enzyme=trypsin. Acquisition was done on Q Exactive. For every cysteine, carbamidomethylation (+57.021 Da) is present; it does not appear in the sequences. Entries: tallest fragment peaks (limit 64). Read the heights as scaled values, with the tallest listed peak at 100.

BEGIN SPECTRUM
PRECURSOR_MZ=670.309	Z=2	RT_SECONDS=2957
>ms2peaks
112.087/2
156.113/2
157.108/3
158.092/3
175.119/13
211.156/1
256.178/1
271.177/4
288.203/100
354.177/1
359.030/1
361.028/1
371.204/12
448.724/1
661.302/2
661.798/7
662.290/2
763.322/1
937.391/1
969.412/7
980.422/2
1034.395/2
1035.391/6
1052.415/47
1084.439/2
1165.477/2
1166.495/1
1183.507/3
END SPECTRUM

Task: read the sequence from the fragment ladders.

A precursor at m/z 670.309 with charge 2+ means a neutral mass of 1338.603 Da.

From a start of water plus a proton (19.018), the y ions read from the C-terminal end:
y1 175.119: +156.101 = R
y2 288.203: +113.084 = L/I
y(n) 969.412: +681.209 = an unread stretch
y(n) 1084.439: +115.027 = D
y(n) 1183.507: +99.068 = V
From the last y ion up to MH+: 156.10 = R

Stepping through the b ions from the N-terminus, beginning from a proton (1.007):
b2 256.178: +255.171 = possibly R + V (order not shown)
b3 371.204: +115.026 = D
b(n) 763.322: +392.118 = an unread stretch
b(n) 937.391: +174.069 = tentatively S + S
b(n) 1052.415: +115.024 = D
From the last b ion up to MH+ less water: 269.19 = possibly L/I + R (order not shown)

Combined: RVD(392.118 Da)(174.069 Da)DLR. These steps give only the mass of each gap. L stands for leucine or isoleucine, which have the same mass.

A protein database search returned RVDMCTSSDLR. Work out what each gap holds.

MC[+57.0215]T weighs 392.119, for the gap of 392.118.
SS weighs 174.064, for the gap of 174.069.
The peptide's calculated mass is 1338.602 Da.

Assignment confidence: 99%
Assigned peaks: 288.203 y2, 1052.415 b9, 175.119 y1, 371.204 b3, 969.412 y8, 661.798 parent-NH3 2+, 1035.391 b9-NH3, 271.177 y2-NH3, 157.108 y1-H2O, 158.092 y1-NH3, 1183.507 y10, 112.087 imm R-NH3, 1084.439 y9, 661.302 parent-H2O 2+, 1034.395 b9-H2O, 256.178 b2, 354.177 b3-NH3, 937.391 b8, 763.322 b6